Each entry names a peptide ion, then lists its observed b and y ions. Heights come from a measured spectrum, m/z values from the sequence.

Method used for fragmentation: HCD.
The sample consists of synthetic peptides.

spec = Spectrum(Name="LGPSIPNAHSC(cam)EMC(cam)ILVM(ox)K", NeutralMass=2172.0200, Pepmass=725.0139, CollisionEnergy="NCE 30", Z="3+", mz=[147.11, 171.11, 294.15, 355.20, 393.22, 506.30, 712.31, 779.42, 804.85, 853.38, 909.92, 953.44, 1001.96, 1030.48, 1199.53, 1286.56], intensity=[75, 41, 219, 21, 92, 43, 49, 29, 37, 1000, 116, 153, 69, 60, 43, 40], ion=["y(1)", "b(2)", "y(2)", "b(4)", "y(3)", "y(4)", "y(11)^2", "y(6)", "y(13)^2", "y(14)^2", "y(15)^2", "y(16)^2", "y(17)^2", "y(18)^2", "y(9)", "y(10)"])

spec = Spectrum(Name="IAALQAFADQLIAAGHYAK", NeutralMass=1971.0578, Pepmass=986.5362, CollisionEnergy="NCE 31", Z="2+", mz=[147.11, 185.13, 218.15, 256.17, 369.25, 381.21, 497.31, 518.27, 568.35, 575.29, 646.33, 702.87, 715.41, 717.37, 738.39, 786.45, 796.43, 802.41, 830.45, 858.96, 894.48, 901.48, 913.48, 943.54, 1029.54, 1071.59, 1142.62, 1186.62, 1255.70, 1257.66, 1404.73, 1475.76, 1603.82, 1716.91, 1787.94], intensity=[34, 467, 52, 1000, 177, 131, 119, 138, 129, 344, 336, 16, 57, 528, 20, 30, 10, 34, 267, 33, 29, 38, 8, 145, 52, 157, 54, 253, 10, 345, 356, 365, 114, 13, 11], ion=["y(1)", "b(2)", "y(2)", "b(3)", "b(4)", "y(3)", "b(5)", "y(4)", "b(6)", "y(5)", "y(6)", "y(13)^2", "b(7)", "y(7)", "y(14)^2", "b(8)", "b(16)^2", "y(15)^2", "y(8)", "y(16)^2", "y(17)^2", "b(9)", "b(18)^2", "y(9)", "b(10)", "y(10)", "b(11)", "y(11)", "b(12)", "y(12)", "y(13)", "y(14)", "y(15)", "y(16)", "y(17)"])

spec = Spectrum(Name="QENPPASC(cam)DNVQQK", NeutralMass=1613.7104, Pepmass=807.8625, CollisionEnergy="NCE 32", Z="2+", mz=[147.11, 258.11, 275.17, 372.15, 403.23, 469.20, 502.30, 573.76, 616.34, 622.29, 637.29, 679.31, 731.37, 891.40, 978.43, 1049.47, 1146.52, 1212.49, 1243.57, 1357.62], intensity=[71, 299, 76, 206, 81, 16, 26, 165, 120, 1000, 17, 41, 45, 95, 202, 121, 439, 15, 601, 94], ion=["y(1)", "b(2)", "y(2)", "b(3)", "y(3)", "b(4)", "y(4)", "y(10)^2", "y(5)", "y(11)^2", "b(6)", "y(12)^2", "y(6)", "y(7)", "y(8)", "y(9)", "y(10)", "b(11)", "y(11)", "y(12)"])

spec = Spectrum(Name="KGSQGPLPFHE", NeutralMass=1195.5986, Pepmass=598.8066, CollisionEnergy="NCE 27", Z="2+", mz=[148.06, 186.12, 273.16, 285.12, 334.69, 383.22, 401.21, 432.19, 456.75, 458.24, 525.28, 529.24, 555.29, 642.32, 668.37, 739.38, 765.43, 796.40, 912.49, 924.46, 1011.49, 1049.55, 1068.51], intensity=[92, 64, 35, 1000, 24, 57, 50, 118, 6, 49, 900, 691, 13, 24, 576, 98, 58, 167, 856, 11, 66, 32, 196], ion=["y(1)", "b(2)", "b(3)", "y(2)", "b(7)^2", "b(8)^2", "b(4)", "y(3)", "b(9)^2", "b(5)", "b(10)^2", "y(4)", "b(6)", "y(5)", "b(7)", "y(6)", "b(8)", "y(7)", "b(9)", "y(8)", "y(9)", "b(10)", "y(10)"])

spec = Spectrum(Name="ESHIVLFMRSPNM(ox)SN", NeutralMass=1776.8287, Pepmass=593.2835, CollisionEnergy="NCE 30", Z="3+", mz=[133.06, 217.08, 220.09, 354.14, 411.18, 467.22, 557.30, 566.29, 600.81, 679.38, 706.36, 779.88, 823.39, 826.45], intensity=[1000, 193, 469, 499, 50, 324, 134, 493, 105, 229, 543, 169, 78, 106], ion=["y(1)", "b(2)", "y(2)", "b(3)", "y(7)^2", "b(4)", "b(9)^2", "b(5)", "b(10)^2", "b(6)", "b(12)^2", "b(13)^2", "b(14)^2", "b(7)"])

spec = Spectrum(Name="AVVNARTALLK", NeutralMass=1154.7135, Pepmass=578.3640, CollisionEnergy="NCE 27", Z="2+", mz=[147.11, 171.11, 260.20, 270.18, 373.28, 392.23, 443.78, 448.77, 493.31, 542.85, 545.37, 611.36, 701.47, 712.41, 772.50, 783.45, 886.55, 896.53, 985.62, 1009.62], intensity=[725, 298, 406, 81, 72, 99, 108, 126, 605, 157, 25, 29, 36, 22, 63, 177, 363, 1000, 409, 972], ion=["y(1)", "b(2)", "y(2)", "b(3)", "y(3)", "b(8)^2", "y(8)^2", "b(9)^2", "y(9)^2", "y(10)^2", "y(5)", "b(6)", "y(6)", "b(7)", "y(7)", "b(8)", "y(8)", "b(9)", "y(9)", "b(10)"])